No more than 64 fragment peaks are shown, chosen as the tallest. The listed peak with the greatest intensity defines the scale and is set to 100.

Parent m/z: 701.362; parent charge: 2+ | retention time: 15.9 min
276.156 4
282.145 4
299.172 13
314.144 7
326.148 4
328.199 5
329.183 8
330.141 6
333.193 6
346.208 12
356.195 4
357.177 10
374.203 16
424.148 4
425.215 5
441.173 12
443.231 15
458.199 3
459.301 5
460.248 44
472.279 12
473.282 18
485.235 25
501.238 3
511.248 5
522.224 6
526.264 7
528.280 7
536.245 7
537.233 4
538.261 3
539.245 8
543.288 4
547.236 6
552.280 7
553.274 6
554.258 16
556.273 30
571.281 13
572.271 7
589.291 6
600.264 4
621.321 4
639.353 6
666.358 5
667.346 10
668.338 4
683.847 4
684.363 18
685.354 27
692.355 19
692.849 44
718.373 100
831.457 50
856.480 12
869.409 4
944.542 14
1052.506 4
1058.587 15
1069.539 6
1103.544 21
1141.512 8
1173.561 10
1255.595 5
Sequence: QGLPTTRDEAWK - 90%
Modified residues: none; Elemental formula: C61H96N18O20; Monoisotopic mass: 1400.7048 Da; Share of listed intensity explained: 17%; From protein: FeS assembly protein SufD (sufD, Q1DD58); Protein positions: 42-53; Organism: Myxococcus xanthus; Precursor neutral mass: 1400.709 Da
Annotated peaks:
276.156 4 unknown
282.145 4 b(3)-NH3
299.172 13 b(3)
314.144 7 unknown
326.148 4 unknown
328.199 5 unknown
329.183 8 unknown
330.141 6 unknown
333.193 6 y(2)
346.208 12 unknown
356.195 4 unknown
357.177 10 unknown
374.203 16 unknown
424.148 4 unknown
425.215 5 unknown
441.173 12 unknown
443.231 15 unknown
458.199 3 unknown
459.301 5 unknown
460.248 44 unknown
472.279 12 unknown
473.282 18 unknown
485.235 25 unknown
501.238 3 unknown
511.248 5 unknown
522.224 6 unknown
526.264 7 b(10)-H2O++
528.280 7 unknown
536.245 7 unknown
537.233 4 unknown
538.261 3 unknown
539.245 8 unknown
543.288 4 unknown
547.236 6 unknown
552.280 7 y(9)++
553.274 6 unknown
554.258 16 unknown
556.273 30 unknown
571.281 13 unknown
572.271 7 unknown
589.291 6 unknown
600.264 4 unknown
621.321 4 unknown
639.353 6 unknown
666.358 5 unknown
667.346 10 unknown
668.338 4 unknown
683.847 4 unknown
684.363 18 unknown
685.354 27 unknown
692.355 19 p-H2O++
692.849 44 p-NH3++
718.373 100 unknown
831.457 50 unknown
856.480 12 unknown
869.409 4 unknown
944.542 14 unknown
1052.506 4 b(10)-NH3
1058.587 15 unknown
1069.539 6 b(10)
1103.544 21 y(9)
1141.512 8 unknown
1173.561 10 unknown
1255.595 5 b(11)

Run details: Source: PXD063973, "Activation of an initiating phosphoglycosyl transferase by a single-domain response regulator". The sample was sourced from Myxococcus xanthus DK 1622. Sample conditions: strain: DK1622 background; material: cells. Protease: trypsin. Acquired on Orbitrap Exploris 480 with HCD.